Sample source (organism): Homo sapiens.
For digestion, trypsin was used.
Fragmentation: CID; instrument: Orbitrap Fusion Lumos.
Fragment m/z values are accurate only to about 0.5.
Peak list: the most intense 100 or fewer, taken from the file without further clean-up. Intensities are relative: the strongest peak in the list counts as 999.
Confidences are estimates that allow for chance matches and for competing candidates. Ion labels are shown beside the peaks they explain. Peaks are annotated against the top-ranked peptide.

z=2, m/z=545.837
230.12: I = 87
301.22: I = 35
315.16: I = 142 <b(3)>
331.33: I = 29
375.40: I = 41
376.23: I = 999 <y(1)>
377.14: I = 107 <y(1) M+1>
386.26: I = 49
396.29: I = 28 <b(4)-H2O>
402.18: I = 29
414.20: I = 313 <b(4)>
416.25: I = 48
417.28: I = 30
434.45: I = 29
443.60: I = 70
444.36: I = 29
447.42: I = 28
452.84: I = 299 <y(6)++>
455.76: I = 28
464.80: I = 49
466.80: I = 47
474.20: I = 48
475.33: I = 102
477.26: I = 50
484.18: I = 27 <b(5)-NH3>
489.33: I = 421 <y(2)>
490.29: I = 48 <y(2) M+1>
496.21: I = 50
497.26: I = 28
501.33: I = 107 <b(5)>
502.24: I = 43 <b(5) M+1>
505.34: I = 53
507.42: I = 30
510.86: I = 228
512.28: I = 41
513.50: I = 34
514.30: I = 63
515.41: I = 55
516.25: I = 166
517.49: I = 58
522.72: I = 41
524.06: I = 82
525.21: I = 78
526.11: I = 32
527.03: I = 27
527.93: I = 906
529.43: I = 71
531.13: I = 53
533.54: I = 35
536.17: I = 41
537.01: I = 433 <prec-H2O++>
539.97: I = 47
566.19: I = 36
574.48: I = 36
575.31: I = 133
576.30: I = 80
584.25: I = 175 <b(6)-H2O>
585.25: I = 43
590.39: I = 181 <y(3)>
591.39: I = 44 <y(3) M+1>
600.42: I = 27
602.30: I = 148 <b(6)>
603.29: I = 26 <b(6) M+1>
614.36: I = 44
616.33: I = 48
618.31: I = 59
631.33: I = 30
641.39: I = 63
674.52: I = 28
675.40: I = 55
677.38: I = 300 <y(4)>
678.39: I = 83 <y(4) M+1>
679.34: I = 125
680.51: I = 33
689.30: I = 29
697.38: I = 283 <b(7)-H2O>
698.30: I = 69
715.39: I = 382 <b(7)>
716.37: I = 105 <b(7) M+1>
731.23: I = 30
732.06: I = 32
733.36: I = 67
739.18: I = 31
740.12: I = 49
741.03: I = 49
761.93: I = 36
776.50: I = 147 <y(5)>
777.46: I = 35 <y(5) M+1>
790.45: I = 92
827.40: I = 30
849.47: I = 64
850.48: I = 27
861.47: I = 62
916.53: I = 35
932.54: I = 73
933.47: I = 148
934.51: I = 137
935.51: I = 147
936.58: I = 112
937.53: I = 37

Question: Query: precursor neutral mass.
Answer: It is 1089.659 Da, since (m/z − 1.00728) × 2 gives that value.

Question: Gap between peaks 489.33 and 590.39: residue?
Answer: Difference 101.06, in line with threonine (T) (residue mass 101.05).

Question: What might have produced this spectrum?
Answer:
- SVQVSTLK[+229.1629] - very high

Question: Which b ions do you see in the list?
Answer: b3, b4, b5, b6 and b7.